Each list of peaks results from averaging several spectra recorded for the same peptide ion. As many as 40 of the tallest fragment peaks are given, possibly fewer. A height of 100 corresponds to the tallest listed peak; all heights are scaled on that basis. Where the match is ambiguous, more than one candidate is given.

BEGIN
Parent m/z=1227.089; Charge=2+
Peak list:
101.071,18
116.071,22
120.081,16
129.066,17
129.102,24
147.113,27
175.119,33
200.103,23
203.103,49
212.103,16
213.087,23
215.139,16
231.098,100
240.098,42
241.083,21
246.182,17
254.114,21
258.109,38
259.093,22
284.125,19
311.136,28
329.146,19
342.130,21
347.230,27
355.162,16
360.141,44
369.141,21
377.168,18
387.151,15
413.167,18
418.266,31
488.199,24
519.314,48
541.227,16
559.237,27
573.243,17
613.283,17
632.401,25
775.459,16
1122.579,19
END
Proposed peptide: TEQQAASLEETAASM(ox)EQLTATVK 45%; TEQQASALEETAASM(ox)EQLTATVK 45%
Peaks accounted for (best match):
101.071  immonium Q
129.102  y1-H2O
147.113  y1
203.103  a2
213.087  b2-H2O
231.098  b2
246.182  y2
342.130  b3-NH3
347.230  y3
360.141  EET internal
418.266  y4
519.314  y5
541.227  b5-NH3
632.401  y6

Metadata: In terms of species, the sample is from Escherichia coli. Fragmentation method: HCD.